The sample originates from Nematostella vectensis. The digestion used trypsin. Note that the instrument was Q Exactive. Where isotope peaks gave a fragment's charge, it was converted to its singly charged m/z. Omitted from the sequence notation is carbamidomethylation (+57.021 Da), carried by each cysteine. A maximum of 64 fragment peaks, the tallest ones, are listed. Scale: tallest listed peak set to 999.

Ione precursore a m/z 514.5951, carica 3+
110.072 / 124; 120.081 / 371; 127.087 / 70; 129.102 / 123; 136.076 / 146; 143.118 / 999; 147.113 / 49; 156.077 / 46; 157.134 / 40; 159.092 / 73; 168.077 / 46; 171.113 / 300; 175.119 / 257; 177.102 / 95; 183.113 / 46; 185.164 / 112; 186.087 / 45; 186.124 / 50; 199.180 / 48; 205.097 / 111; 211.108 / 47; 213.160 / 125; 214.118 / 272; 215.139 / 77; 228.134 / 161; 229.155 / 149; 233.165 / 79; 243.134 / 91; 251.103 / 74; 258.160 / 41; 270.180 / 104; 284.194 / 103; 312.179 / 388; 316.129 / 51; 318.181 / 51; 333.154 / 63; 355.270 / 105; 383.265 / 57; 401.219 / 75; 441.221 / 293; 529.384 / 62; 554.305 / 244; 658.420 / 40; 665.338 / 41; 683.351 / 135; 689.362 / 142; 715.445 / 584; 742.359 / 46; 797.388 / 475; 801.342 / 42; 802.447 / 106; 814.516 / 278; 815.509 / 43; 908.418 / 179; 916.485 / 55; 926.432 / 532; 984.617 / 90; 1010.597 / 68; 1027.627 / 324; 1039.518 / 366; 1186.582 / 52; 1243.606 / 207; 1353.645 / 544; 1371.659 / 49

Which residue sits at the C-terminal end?
Arginine (R).

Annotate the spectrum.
[(175.119, "y1"), (312.179, "y2"), (441.221, "y3"), (554.305, "y4"), (683.351, "y5"), (797.388, "y6"), (926.432, "y7"), (1039.518, "y8"), (1186.582, "y9"), (1243.606, "y10"), (1371.659, "y11"), (171.113, "b2"), (665.338, "y5-H2O"), (908.418, "y7-H2O"), (1353.645, "y11-H2O"), (143.118, "a2"), (177.102, "internal-GF-CO"), (186.087, "internal-QG"), (205.097, "internal-GF"), (215.139, "internal-LE-CO"), (243.134, "internal-LE"), (318.181, "internal-GFL"), (333.154, "internal-QGF"), (110.072, "immonium H"), (120.081, "immonium F")]

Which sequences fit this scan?
GLQGFLENEIEHR (0.99)

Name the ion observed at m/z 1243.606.
m/z 1243.606: y10, the last 10 residues (GFLENEIEHR), charge 1+.